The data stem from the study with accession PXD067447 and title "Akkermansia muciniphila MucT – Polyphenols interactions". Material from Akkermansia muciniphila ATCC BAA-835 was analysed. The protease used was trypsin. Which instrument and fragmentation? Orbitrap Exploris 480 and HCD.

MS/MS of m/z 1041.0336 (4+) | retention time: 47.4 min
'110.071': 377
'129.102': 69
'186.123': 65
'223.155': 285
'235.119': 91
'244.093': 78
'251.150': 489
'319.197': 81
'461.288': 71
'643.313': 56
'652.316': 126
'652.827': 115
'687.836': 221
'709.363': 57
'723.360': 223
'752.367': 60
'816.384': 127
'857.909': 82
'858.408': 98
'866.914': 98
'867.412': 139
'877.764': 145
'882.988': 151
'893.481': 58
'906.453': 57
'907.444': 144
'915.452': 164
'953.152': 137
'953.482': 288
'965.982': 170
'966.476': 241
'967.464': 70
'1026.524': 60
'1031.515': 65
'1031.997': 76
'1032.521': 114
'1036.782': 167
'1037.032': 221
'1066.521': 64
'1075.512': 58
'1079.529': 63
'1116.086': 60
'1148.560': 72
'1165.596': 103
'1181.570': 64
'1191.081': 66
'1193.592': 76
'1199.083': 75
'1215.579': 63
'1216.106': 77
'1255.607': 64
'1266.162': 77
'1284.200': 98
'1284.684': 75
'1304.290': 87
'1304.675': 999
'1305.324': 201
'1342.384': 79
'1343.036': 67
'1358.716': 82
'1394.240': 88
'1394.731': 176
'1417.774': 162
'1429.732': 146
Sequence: HLSEIEQELSHAAGETVVMSFTPHLIPVNTGICSTITAK
Confidence: almost certain
PTMs: none
Formula: C182H294N48O59S2
Precursor error: +3.1 ppm
Bond coverage: 19 of 38
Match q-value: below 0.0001
From protein: N-acetyl-gamma-glutamyl-phosphate reductase (argC, B2UKZ6)
Residues: 216-254
Species: Akkermansia muciniphila
Neutral mass: 4160.105 Da
Order not shown by the fragments: H1-L2, S3-E6, Q7-L9, S10-H11, G14-E15, S20-F21, P23-H24, P27-T30, G31-I32, C33-I36, T37-K39
Peak labels:
ion	m/z
y3	319.197
y7	723.360
y9	893.481
y13	1304.675
y14	1417.774
y17++	882.988
y21++	1116.086
y22++	1165.596
y26++	1358.716
y27++	1394.240
y28++	1429.732
y28+++	953.482
b2	251.150
b6	709.363
b9	1079.529
b11++	652.316
b12++	687.836
b15++	816.384
b16++	866.914
b18++	965.982
b19++	1031.515
b21++	1148.560
b22++	1199.083
b24+++	877.764
b25+++	915.452
b26+++	953.152
y1-H2O	129.102
b11-H2O++	643.313
b16-H2O++	857.909
b16-NH3++	858.408
b17-H2O++	907.444
b20-NH3++	1066.521
a2	223.155
parent-NH3++++	1036.782
internal-PH	235.119
internal-PHLI	461.288
imm. H	110.071
b16++ iso1	867.412
b18++ iso1	966.476
parent-NH3++++ iso1	1037.032
y27++ iso1	1394.731